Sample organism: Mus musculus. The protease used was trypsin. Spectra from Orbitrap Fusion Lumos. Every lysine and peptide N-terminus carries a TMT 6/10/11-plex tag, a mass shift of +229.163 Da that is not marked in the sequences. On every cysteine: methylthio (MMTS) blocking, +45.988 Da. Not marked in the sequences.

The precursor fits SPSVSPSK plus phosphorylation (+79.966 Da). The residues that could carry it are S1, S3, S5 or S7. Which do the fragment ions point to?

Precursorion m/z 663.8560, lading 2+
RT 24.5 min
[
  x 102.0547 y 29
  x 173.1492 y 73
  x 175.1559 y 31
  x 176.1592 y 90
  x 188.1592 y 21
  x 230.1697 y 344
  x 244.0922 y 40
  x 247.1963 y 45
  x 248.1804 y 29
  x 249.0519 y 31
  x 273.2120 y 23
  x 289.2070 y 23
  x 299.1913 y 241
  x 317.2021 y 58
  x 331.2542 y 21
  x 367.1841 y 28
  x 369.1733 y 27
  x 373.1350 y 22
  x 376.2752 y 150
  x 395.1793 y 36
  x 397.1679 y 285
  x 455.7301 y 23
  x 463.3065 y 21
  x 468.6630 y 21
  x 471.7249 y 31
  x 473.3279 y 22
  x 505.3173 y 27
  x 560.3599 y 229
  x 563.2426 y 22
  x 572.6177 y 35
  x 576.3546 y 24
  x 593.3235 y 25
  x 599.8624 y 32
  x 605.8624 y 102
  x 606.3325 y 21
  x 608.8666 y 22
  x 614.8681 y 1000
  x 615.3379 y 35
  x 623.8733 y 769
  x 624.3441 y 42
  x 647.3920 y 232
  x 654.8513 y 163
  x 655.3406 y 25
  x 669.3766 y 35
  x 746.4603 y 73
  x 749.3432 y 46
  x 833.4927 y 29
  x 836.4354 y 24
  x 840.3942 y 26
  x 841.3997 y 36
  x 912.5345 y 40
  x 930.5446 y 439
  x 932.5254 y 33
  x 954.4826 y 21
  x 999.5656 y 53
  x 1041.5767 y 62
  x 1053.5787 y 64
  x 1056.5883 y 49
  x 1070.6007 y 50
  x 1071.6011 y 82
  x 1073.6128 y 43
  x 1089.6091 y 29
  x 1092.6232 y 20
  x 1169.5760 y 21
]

The site of modification is S1; the peptide is S(+79.97)PSVSPSK. Modification at S1 explains b1 at 397.1679, y6 at 833.4927 and y7 at 930.5446; modification at S3 does not. Placement on S1 fits b1 at 397.1679, y4 at 647.3920 and y7 at 930.5446; placement on S5 does not. With the modification on S1 there is a fit to b1 at 397.1679, y4 at 647.3920 and y7 at 930.5446; with it on S7 there is not.

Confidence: 99%
Annotation: {"parent-H3PO4^2": 614.8681, "y7": 930.5446, "tag ion": 230.1697, "b1": 397.1679, "y4": 647.3920, "y3": 560.3599, "parent-H2O^2": 654.8513, "y1": 376.2752, "y5": 746.4603, "b5-H2O": 749.3432, "y7-H2O": 912.5345, "b5-H3PO4": 669.3766, "y6": 833.4927, "a1": 369.1733, "parent-NH3^2": 655.3406, "b3-H2O": 563.2426, "y2": 463.3065}